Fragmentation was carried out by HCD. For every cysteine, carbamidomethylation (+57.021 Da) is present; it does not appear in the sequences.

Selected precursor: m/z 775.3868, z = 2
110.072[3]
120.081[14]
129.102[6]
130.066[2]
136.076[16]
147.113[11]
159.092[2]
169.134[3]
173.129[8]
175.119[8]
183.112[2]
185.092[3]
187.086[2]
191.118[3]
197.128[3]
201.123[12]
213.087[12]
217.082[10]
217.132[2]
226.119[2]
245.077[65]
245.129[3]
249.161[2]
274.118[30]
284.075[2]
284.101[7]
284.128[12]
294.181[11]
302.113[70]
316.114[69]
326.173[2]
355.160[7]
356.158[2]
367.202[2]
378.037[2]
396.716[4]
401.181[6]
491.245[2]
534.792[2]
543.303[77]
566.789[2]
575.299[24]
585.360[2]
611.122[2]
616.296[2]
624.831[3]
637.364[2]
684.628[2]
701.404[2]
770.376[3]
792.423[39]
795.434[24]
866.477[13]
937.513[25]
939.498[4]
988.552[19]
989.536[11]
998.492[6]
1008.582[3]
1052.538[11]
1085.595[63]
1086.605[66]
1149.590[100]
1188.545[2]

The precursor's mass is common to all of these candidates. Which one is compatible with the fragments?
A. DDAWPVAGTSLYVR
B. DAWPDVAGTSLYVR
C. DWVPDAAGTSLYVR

The answer is C. Matched b and y ions: 5 for A, 4 for B and 11 for C.

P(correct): 99%
Peak assignments: 136.076 imm. Y; 159.092 imm. W; 175.119 y_1; 274.118 a_2; 284.101 b_2-18; 302.113 b_2; 355.160 internal-PDAA; 401.181 b_3; 566.789 y_11-17^2; 575.299 y_11^2; 624.831 y_12^2; 637.364 y_5; 795.434 y_7; 866.477 y_8; 937.513 y_9; 1052.538 y_10; 1149.590 y_11